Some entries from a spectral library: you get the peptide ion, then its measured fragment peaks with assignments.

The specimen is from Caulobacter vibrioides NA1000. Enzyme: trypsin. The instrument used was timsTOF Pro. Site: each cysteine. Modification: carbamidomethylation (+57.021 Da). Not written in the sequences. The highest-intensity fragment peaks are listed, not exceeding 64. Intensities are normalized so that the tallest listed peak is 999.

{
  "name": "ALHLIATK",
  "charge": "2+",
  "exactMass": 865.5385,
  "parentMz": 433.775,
  "peak_list": [[682.421, 999, "y6"], [545.364, 714, "y5"], [322.187, 289, "b3"], [251.147, 272, "int(LH)"], [548.352, 252, "b5"], [364.234, 240, "int(LHL)"], [681.315, 206], [865.540, 140], [405.220, 131], [822.362, 126], [527.350, 125, "y5-H2O"], [518.308, 123], [702.434, 117, "b7-H2O"], [536.325, 111], [482.273, 110], [506.309, 106], [664.404, 102, "y6-H2O"], [548.370, 95], [298.114, 91], [847.528, 83], [416.256, 79], [620.392, 76], [537.316, 72], [326.632, 68], [554.324, 65], [795.505, 60, "y7"], [390.248, 57], [319.193, 55, "y3"], [382.173, 54], [414.275, 54], [534.252, 51], [412.132, 51], [315.166, 50], [396.241, 50], [398.256, 46, "y7++"], [536.310, 46], [366.236, 45], [557.343, 43], [492.285, 41], [289.128, 40], [423.229, 38], [457.145, 38], [413.186, 37], [685.394, 37], [346.222, 36], [393.222, 36], [665.314, 36], [223.156, 35, "int(LH-CO)"], [268.162, 35], [299.209, 35], [534.245, 34], [279.140, 34], [281.181, 34], [380.169, 34], [637.294, 34], [318.119, 33], [319.128, 33], [361.196, 32], [297.044, 32], [408.170, 31], [301.187, 31, "y3-H2O"], [341.112, 31], [407.266, 31], [415.752, 31]]
}
Est. probability: 90%

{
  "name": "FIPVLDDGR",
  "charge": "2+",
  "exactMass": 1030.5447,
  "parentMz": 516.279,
  "peak_list": [[771.399, 999, "y7"], [575.278, 633, "y5"], [771.402, 544], [674.344, 340, "y6"], [347.165, 204, "y3"], [233.161, 77, "a2"], [445.164, 42, "y4-NH3"], [462.194, 41, "y4"], [577.269, 40], [441.803, 39], [439.806, 30], [540.256, 28], [427.198, 21], [310.208, 20], [755.390, 20], [240.110, 20], [447.771, 19], [607.342, 15], [816.482, 15], [456.840, 14], [472.177, 14], [476.205, 14], [496.140, 14], [247.199, 14], [711.377, 14], [963.505, 14], [722.426, 13], [232.151, 13], [425.237, 12, "int(PVLD)"], [598.310, 12], [666.319, 12], [711.356, 12], [358.213, 11, "b3"], [426.246, 11], [577.326, 11], [344.142, 11, "int(LDD)"], [729.372, 11]]
}
Est. probability: 99%

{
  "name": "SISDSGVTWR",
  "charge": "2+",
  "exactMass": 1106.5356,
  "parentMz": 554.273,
  "peak_list": [[907.426, 999, "y8"], [705.364, 327, "y6"], [820.394, 157, "y7"], [618.333, 121, "y5"], [717.390, 66], [462.241, 55, "y3"], [530.310, 53], [499.541, 41], [893.454, 39], [561.315, 38, "y4"], [889.406, 38, "y8-H2O"], [818.463, 35], [529.310, 35], [447.084, 35], [361.195, 33, "y2"], [433.195, 33], [244.107, 32], [647.301, 32], [428.189, 31], [964.515, 31], [488.735, 30], [521.739, 29], [690.386, 29], [220.154, 28], [260.144, 27], [463.235, 26], [532.274, 26], [464.760, 26], [465.255, 26], [680.356, 26], [346.180, 26], [719.331, 25], [453.175, 25], [476.771, 25], [402.706, 25], [474.264, 25], [652.301, 24], [999.548, 24], [889.305, 23], [543.260, 23], [577.312, 23], [906.453, 23], [460.136, 22], [504.441, 22], [201.126, 22, "b2"], [573.290, 22], [628.293, 22, "b7-H2O"], [719.388, 22], [795.376, 21], [270.148, 20, "b3-H2O"], [383.295, 20], [410.647, 20], [959.438, 20], [463.256, 20], [584.284, 20], [629.285, 20], [385.179, 19, "b4-H2O"], [410.692, 19], [457.229, 19], [515.753, 19], [820.357, 19], [300.105, 19], [360.202, 19], [414.169, 19]]
}
Est. probability: 99%

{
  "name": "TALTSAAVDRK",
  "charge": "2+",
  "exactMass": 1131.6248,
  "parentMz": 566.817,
  "peak_list": [[1132.630, 999, "prec"], [746.413, 645, "y7"], [847.461, 622, "y8"], [960.546, 546, "y9"], [588.346, 288, "y5"], [659.379, 227, "y6"], [1114.618, 221], [1032.601, 129], [286.177, 102, "b3"], [1031.587, 85, "y10"], [369.216, 62, "b4-H2O"], [618.321, 58], [943.545, 51], [509.271, 46], [387.222, 43, "b4"], [418.236, 41, "y3"], [303.216, 36, "y2"], [829.449, 33, "y8-H2O"], [924.513, 32], [456.244, 31, "b5-H2O"], [527.286, 31, "b6-H2O"], [719.363, 30], [427.242, 29], [831.434, 27], [616.326, 27, "b7"], [426.235, 26], [545.299, 24, "b6"], [355.201, 22], [364.707, 22, "y7-H2O++"], [411.226, 20], [729.389, 20, "y7-NH3"], [535.799, 19], [548.812, 19], [374.219, 18], [287.187, 17], [641.372, 17, "y6-H2O"], [241.157, 16], [373.716, 16, "y7++"], [531.294, 15], [857.436, 14], [342.208, 14], [389.214, 14], [499.294, 14, "y4-H2O"], [942.539, 14, "y9-H2O"], [290.148, 13], [429.230, 13], [721.374, 13], [701.357, 13], [811.442, 13], [401.209, 12, "y3-NH3"], [414.195, 12], [475.256, 12], [598.314, 12, "b7-H2O"], [285.208, 12], [274.140, 11], [323.171, 11], [468.236, 11], [660.401, 11], [278.155, 11], [242.115, 10], [444.246, 10]]
}
Est. probability: 99%

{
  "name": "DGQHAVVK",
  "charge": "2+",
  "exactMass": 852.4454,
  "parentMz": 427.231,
  "peak_list": [[553.346, 999, "y5"], [509.210, 969, "b5"], [608.274, 845, "b6"], [492.187, 733, "b5-NH3"], [308.169, 445], [481.208, 307], [369.719, 305, "y7++"], [707.355, 254, "b7"], [438.174, 230, "b4"], [246.184, 223, "y2"], [563.258, 217], [351.144, 199], [281.644, 191], [293.116, 171], [455.261, 167], [690.320, 164, "b7-NH3"], [361.197, 158, "y7-NH3++"], [294.930, 156], [534.000, 156], [408.247, 154], [361.709, 144], [416.290, 142, "y4"], [320.870, 140], [344.861, 140], [317.799, 136], [305.824, 134], [380.930, 132], [358.820, 130], [392.210, 128], [349.159, 126], [374.710, 126], [213.947, 124], [355.827, 124], [388.702, 124], [418.712, 124, "prec-NH3++"], [324.861, 118], [252.984, 116], [721.392, 116, "y7-NH3"], [313.809, 114], [376.951, 108], [280.179, 106], [350.940, 106], [367.830, 104], [580.288, 104, "a6"], [590.265, 102, "b6-H2O"], [681.401, 102, "y6"], [288.786, 100], [421.142, 100, "b4-NH3"], [691.283, 99], [372.849, 93], [420.174, 93], [356.838, 91], [394.178, 91], [664.380, 91, "y6-NH3"], [522.253, 89], [578.264, 89], [546.225, 87], [373.782, 83], [386.822, 83], [565.164, 83], [387.735, 79], [493.205, 79], [611.318, 79], [474.174, 77]]
}
Est. probability: 99%